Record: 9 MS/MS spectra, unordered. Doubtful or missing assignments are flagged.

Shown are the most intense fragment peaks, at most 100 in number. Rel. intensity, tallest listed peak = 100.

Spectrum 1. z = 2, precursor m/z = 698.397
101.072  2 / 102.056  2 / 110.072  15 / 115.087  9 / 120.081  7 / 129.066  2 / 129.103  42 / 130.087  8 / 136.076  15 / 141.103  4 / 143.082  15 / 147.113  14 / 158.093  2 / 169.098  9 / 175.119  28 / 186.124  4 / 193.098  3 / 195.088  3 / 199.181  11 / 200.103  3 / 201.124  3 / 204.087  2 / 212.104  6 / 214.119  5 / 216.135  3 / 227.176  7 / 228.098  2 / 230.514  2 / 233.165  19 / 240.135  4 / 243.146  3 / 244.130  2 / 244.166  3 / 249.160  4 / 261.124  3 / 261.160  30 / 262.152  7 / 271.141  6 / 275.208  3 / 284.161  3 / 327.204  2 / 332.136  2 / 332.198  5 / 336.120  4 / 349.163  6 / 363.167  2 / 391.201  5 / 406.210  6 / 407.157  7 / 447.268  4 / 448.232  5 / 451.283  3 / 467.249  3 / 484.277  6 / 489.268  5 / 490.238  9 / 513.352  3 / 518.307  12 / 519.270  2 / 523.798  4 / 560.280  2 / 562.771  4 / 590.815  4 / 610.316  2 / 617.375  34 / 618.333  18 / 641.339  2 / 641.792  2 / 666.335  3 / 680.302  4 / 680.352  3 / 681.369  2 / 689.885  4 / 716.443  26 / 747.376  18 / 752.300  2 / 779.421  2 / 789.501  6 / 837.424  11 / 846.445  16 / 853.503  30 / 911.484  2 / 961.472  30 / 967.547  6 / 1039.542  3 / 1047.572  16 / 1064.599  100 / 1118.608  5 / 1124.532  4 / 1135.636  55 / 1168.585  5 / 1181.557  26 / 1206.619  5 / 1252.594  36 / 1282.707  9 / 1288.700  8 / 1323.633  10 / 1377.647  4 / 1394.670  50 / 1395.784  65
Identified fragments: 110.07 -> immonium H, 120.08 -> immonium F, 141.10 -> internal AP-CO, 158.09 -> y_1-NH3+, 169.10 -> internal AP, 175.12 -> y_1+, 212.10 -> internal PN, 233.17 -> a_2+, 261.16 -> b_2+, 262.15 -> y_2+, 332.20 -> b_3+, 349.16 -> internal PNH, 447.27 -> y_3+, 448.23 -> internal PNHV, 484.28 -> y_8++, 518.31 -> y_4+, 523.80 -> y_9-H2O++, 617.38 -> y_5+, 680.35 -> b_6+, 689.89 -> precursor-NH3++, 716.44 -> y_6+, 779.42 -> b_7+, 853.50 -> y_7+, 967.55 -> y_8+, 1047.57 -> y_9-NH3+, 1064.60 -> y_9+, 1118.61 -> y_10-NH3+, 1135.64 -> y_10+, 1282.71 -> y_11+, 1395.78 -> precursor+
Top hit: IFAPNHVVAK(cam)SR [90%]
Calculated mass: 1394.7783 Da; Bond coverage: 11 of 11; Protein match: Large ribosomal subunit protein eL20 (Rpl18a, P62717); Protein positions: 32-43

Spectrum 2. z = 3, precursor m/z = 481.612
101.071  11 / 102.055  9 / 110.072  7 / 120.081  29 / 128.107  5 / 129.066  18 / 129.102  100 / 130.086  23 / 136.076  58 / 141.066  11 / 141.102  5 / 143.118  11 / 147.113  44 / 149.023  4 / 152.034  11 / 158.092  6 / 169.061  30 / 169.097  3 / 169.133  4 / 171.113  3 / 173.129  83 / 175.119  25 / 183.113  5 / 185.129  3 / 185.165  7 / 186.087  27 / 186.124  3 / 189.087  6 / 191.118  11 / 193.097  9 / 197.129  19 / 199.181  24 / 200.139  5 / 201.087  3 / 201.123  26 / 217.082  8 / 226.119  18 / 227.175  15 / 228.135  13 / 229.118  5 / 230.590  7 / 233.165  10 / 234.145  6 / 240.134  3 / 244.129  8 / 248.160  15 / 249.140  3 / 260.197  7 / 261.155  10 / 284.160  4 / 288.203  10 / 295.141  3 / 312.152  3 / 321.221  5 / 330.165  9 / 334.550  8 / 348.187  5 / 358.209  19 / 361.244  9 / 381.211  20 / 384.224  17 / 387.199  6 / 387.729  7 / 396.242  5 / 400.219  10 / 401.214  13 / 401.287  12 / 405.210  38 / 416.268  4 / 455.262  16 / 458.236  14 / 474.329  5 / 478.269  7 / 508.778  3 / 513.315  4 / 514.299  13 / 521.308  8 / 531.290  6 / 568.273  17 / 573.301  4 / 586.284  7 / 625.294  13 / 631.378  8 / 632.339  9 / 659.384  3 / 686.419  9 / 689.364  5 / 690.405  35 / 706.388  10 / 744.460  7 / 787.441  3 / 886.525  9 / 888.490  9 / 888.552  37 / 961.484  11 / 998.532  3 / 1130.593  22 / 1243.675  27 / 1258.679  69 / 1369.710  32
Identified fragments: 101.07 -> a_2+, 102.06 -> immonium E, 120.08 -> b_3-H2O++, 129.07 -> b_2+, 129.10 -> y_1-H2O+, 130.09 -> y_1-NH3+, 147.11 -> y_1+, 240.13 -> b_3-NH3+, 260.20 -> y_2+, 568.27 -> b_6-H2O+, 586.28 -> b_6+, 631.38 -> y_5+, 744.46 -> y_6+
Top hit: GAKAEEILE(cam)KGLK [25%] / GAKAEEILEK(cam)GLK [15%]
Too few site-determining ions to place the modification firmly.

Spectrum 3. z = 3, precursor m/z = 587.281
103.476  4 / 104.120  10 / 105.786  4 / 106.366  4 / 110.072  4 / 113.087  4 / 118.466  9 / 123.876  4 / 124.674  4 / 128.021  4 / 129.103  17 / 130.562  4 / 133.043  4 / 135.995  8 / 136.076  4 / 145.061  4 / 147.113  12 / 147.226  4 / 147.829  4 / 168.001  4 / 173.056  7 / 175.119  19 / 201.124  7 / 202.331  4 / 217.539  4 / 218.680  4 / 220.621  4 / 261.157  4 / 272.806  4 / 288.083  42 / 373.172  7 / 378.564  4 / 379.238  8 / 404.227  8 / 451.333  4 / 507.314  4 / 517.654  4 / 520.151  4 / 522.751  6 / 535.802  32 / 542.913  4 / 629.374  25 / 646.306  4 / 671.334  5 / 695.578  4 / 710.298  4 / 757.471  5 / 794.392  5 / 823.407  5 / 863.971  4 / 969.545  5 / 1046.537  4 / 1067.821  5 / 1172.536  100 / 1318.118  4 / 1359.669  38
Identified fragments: 133.04 -> immonium C(cam), 145.06 -> a_2+, 173.06 -> b_2+, 175.12 -> y_1+, 288.08 -> b_3+, 379.24 -> y_7++, 404.23 -> y_4+, 535.80 -> y_10++, 629.37 -> y_6+, 671.33 -> y_12-H2O++, 757.47 -> y_7+, 794.39 -> y_14++, 969.55 -> y_9+, 1359.67 -> y_12+
Top hit: N(deam)GDIC(cam)ETPDKPKGTAR [90%]
Calculated mass: 1758.8207 Da; Bond coverage: 9 of 15

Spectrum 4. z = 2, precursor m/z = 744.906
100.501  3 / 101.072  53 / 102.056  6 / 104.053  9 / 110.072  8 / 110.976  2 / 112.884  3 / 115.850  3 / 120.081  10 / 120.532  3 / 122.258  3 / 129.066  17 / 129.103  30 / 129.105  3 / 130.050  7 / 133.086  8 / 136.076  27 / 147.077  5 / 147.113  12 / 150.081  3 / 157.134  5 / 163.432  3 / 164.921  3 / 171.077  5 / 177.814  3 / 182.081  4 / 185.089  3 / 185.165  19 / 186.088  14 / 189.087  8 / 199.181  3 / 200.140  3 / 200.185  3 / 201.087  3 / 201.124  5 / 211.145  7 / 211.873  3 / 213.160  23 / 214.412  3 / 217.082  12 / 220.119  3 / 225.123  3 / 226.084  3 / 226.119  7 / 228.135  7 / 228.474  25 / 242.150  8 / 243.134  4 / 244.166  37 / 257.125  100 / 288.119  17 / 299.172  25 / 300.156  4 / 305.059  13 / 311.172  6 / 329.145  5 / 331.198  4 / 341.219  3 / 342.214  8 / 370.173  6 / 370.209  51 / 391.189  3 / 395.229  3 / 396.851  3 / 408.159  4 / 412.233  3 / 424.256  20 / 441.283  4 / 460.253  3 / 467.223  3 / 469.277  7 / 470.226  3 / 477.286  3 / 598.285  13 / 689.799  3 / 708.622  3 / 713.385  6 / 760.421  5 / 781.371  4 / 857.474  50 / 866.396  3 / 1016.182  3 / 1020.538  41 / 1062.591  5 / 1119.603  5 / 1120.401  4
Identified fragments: 101.07 -> a_2+, 129.07 -> b_2+, 136.08 -> immonium Y, 185.17 -> internal LV-CO, 186.09 -> internal GQ, 213.16 -> internal LV, 242.15 -> internal QL, 257.13 -> b_3+, 299.17 -> internal GQL, 300.16 -> internal ALD, 341.22 -> internal QLV, 342.21 -> a_4+, 370.17 -> internal PSGGA, 370.21 -> b_4+, 441.28 -> a_5+, 469.28 -> b_5+, 760.42 -> y_8+, 857.47 -> y_9+, 1020.54 -> y_10+, 1119.60 -> y_11+
Top hit: AGQLVYPSGGALDKL [80%]

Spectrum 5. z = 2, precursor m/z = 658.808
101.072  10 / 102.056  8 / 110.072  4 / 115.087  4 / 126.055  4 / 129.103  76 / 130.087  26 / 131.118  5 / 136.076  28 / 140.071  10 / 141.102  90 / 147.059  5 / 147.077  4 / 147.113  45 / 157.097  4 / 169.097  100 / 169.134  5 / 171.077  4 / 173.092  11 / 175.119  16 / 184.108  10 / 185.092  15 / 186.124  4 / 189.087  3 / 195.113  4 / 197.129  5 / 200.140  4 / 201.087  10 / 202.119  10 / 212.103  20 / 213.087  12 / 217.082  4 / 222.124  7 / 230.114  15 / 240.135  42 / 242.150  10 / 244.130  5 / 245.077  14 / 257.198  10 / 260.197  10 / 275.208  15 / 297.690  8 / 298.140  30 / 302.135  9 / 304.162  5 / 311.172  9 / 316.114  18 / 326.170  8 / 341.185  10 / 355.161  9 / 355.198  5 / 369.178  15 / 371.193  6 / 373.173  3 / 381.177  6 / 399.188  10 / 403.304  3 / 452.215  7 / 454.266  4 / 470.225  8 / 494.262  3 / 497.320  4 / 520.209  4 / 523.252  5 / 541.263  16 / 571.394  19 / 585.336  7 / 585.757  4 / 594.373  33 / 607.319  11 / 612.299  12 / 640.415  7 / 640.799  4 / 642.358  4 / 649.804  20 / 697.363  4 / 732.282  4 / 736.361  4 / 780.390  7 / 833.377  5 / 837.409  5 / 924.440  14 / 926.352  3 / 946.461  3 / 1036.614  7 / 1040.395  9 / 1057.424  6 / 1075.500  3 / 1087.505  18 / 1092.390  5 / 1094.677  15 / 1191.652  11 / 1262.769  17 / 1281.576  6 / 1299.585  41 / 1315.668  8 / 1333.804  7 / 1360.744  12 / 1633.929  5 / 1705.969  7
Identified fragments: 101.07 -> a_1+, 129.10 -> y_1-H2O+, 130.09 -> y_1-NH3+, 136.08 -> immonium Y, 147.11 -> y_1+, 202.12 -> a_2+, 212.10 -> b_2-H2O+, 213.09 -> b_2-NH3+, 230.11 -> b_2+, 260.20 -> y_2+, 585.34 -> y_5+, 649.80 -> precursor-H2O++, 732.28 -> b_6+, 736.36 -> y_6+, 837.41 -> y_7+, 924.44 -> y_8+, 926.35 -> b_8-NH3+, 1040.40 -> b_9-NH3+, 1057.42 -> b_9+, 1087.51 -> y_9+
Top hit: QTYSTEPNNLK and a sodium ion in place of a proton (+21.982 Da), position not fixed by the fragments [90%]
Protein match: Large ribosomal subunit protein eL28 (Rpl28, P41105); Protein positions: 23-33

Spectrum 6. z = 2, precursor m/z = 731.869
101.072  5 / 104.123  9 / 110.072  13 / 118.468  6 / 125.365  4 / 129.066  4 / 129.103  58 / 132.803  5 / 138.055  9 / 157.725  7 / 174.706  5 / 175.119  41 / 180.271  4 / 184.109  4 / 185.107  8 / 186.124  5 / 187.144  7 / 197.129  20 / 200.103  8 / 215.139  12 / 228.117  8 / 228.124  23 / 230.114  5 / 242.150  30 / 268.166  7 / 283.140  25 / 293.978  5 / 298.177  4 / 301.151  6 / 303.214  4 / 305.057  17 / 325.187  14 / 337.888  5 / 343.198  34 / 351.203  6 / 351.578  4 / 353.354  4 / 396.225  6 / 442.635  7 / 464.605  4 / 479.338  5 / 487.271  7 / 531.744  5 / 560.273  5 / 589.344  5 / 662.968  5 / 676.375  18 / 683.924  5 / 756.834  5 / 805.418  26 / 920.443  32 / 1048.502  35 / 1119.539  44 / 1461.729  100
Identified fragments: 101.07 -> a_2+, 129.07 -> b_2+, 175.12 -> y_1+, 187.14 -> internal LT-CO, 197.13 -> internal LT-H2O, 200.10 -> internal AQ, 215.14 -> internal LT, 242.15 -> b_3+, 283.14 -> internal TAQ-H2O, 301.15 -> internal TAQ, 303.21 -> y_2+, 325.19 -> b_4-H2O+, 343.20 -> b_4+, 396.23 -> b_5-H2O+, 560.27 -> y_10++, 589.34 -> y_5+, 676.38 -> y_6+, 805.42 -> y_7+, 920.44 -> y_8+, 1048.50 -> y_9+, 1119.54 -> y_10+, 1461.73 -> precursor+
Top hit: GALTAQDESSQAKR picked at isotope +1 [99%]
Calculated mass: 1460.7219 Da; Bond coverage: 10 of 13; Protein match: A-kinase anchor protein 8-like (Akap8l, Q9R0L7); Protein positions: 351-364

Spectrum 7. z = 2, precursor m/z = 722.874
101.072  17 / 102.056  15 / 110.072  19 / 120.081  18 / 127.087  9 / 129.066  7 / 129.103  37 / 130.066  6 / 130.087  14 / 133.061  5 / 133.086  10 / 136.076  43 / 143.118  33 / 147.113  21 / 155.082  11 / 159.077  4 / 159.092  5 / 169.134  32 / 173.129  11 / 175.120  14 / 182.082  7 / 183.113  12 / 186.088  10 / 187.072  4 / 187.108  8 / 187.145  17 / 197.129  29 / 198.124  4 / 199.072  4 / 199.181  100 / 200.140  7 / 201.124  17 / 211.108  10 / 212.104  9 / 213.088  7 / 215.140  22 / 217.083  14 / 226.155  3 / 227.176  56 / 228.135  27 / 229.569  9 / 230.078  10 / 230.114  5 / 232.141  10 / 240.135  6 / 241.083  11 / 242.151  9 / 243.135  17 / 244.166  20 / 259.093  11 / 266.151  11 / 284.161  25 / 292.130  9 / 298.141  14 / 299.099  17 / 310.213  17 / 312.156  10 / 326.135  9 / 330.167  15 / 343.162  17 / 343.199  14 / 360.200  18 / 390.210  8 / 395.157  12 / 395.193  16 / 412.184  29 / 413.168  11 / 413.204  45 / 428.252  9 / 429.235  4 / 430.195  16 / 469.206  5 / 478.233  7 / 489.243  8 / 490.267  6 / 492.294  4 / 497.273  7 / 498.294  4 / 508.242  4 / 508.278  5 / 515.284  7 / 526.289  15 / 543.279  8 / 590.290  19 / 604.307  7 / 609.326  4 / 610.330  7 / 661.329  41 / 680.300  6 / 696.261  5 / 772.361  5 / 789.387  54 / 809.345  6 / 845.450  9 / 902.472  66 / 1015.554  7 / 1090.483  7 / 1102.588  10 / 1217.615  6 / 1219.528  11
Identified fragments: 101.07 -> immonium Q, 175.12 -> y_1+, 200.14 -> a_2+, 211.11 -> b_2-NH3+, 228.14 -> b_2+, 326.14 -> b_3-NH3+, 343.16 -> b_3+, 395.19 -> y_6++, 412.18 -> b_4-H2O+, 413.17 -> b_4-NH3+, 429.24 -> internal DSIL, 430.20 -> b_4+, 489.24 -> y_3+, 508.28 -> y_8++, 515.28 -> a_5+, 543.28 -> b_5+, 590.29 -> y_4+, 661.33 -> y_5+, 772.36 -> y_6-NH3+, 789.39 -> y_6+, 902.47 -> y_7+, 1015.55 -> y_8+, 1102.59 -> y_9+, 1217.62 -> y_10+
Top hit: LNDSILQATE(cam)QR [35%]

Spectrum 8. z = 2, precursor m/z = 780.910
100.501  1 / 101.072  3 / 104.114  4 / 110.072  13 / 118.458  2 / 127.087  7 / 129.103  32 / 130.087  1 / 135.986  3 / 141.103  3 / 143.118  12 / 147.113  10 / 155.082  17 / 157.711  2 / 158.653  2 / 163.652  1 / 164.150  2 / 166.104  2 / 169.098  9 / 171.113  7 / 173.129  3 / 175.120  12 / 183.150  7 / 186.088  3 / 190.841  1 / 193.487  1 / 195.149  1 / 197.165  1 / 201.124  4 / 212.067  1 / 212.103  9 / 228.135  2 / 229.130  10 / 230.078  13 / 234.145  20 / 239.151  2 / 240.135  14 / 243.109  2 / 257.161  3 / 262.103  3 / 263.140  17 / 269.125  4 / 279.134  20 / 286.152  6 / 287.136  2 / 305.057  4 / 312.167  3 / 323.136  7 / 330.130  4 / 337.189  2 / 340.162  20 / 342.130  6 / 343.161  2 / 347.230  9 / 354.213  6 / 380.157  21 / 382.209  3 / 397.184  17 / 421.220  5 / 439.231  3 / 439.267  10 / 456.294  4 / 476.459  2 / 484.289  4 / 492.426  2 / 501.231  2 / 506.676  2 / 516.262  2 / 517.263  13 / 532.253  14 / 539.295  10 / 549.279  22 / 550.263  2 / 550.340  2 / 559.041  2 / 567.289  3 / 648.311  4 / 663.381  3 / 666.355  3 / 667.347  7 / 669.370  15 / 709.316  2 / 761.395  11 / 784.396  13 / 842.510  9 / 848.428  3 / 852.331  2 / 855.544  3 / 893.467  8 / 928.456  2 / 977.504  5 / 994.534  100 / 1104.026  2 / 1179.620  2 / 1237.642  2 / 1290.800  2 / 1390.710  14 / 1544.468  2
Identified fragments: 101.07 -> immonium Q, 110.07 -> immonium H, 129.10 -> y_1-H2O+, 130.09 -> y_1-NH3+, 143.12 -> a_2+, 147.11 -> y_1+, 171.11 -> b_2+, 212.10 -> internal GPG, 228.14 -> b_3+, 234.15 -> y_2+, 243.11 -> internal GGQ, 269.13 -> internal GPGG, 340.16 -> internal PGGQ, 347.23 -> y_3+, 354.21 -> a_5+, 382.21 -> b_5+, 421.22 -> b_6-H2O+, 439.23 -> b_6+, 484.29 -> y_4+, 539.30 -> a_7+, 549.28 -> b_7-H2O+, 550.26 -> b_7-NH3+, 567.29 -> b_7+, 648.31 -> internal PIDANH, 667.35 -> y_13++, 669.37 -> y_6+, 784.40 -> y_7+, 977.50 -> y_9-NH3+, 994.53 -> y_9+, 1179.62 -> y_11+, 1390.71 -> y_14+
Top hit: GLGPGGQPIDANHLSK [99%]
Calculated mass: 1559.8056 Da; Bond coverage: 11 of 15; Protein match: Heterogeneous nuclear ribonucleoprotein M (Hnrnpm, Q9D0E1); Protein positions: 306-321

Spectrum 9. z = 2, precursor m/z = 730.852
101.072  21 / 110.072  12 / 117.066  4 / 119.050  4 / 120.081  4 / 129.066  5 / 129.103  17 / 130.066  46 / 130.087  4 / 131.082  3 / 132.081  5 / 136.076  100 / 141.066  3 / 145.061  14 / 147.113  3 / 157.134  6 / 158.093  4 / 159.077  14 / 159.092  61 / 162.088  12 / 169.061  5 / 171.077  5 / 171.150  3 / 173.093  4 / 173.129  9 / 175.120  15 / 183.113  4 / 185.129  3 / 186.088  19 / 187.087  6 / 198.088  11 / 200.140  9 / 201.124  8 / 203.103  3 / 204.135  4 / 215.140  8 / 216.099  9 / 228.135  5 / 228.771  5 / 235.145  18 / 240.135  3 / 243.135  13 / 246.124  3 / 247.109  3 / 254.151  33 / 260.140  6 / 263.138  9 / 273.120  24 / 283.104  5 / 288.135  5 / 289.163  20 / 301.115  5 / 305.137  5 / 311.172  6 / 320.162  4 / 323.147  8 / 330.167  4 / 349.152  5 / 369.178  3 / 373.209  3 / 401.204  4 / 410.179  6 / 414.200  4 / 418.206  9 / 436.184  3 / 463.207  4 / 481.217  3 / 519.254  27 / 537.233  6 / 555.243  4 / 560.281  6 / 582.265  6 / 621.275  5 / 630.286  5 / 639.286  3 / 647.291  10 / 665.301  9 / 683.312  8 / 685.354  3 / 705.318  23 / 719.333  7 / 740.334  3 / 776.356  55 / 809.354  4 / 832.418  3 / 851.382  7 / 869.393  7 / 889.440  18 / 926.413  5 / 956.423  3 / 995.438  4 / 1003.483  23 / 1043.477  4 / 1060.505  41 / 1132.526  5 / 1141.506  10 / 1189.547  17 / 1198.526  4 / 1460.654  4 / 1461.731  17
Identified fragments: 131.08 -> a_2+, 141.07 -> b_2-H2O+, 158.09 -> y_1-NH3+, 159.08 -> b_2+, 175.12 -> y_1+, 254.15 -> b_3-H2O+, 283.10 -> internal EGN-H2O, 289.16 -> y_2+, 301.12 -> internal EGN, 330.17 -> internal SLE, 373.21 -> a_4+, 401.20 -> b_4+, 414.20 -> internal LEGN, 418.21 -> y_3+, 519.25 -> y_4+, 555.24 -> b_6-NH3+, 685.35 -> b_7+, 705.32 -> y_5+, 776.36 -> y_6+, 889.44 -> y_7+, 1003.48 -> y_8+, 1043.48 -> y_9-NH3+, 1060.51 -> y_9+, 1189.55 -> y_10+
Top hit: ASLEGNLAE(cam)TENR [75%]

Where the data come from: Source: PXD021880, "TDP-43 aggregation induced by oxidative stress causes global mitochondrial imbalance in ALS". Material from Mus musculus was analysed. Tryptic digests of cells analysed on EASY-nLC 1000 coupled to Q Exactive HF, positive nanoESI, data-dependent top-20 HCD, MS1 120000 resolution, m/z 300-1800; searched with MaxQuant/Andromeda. Proteins were digested with trypsin. The experiment used Q Exactive HF as its mass spectrometer. The peak lists were processed by MaxQuant, which moves fragments of known charge to their 1+ m/z.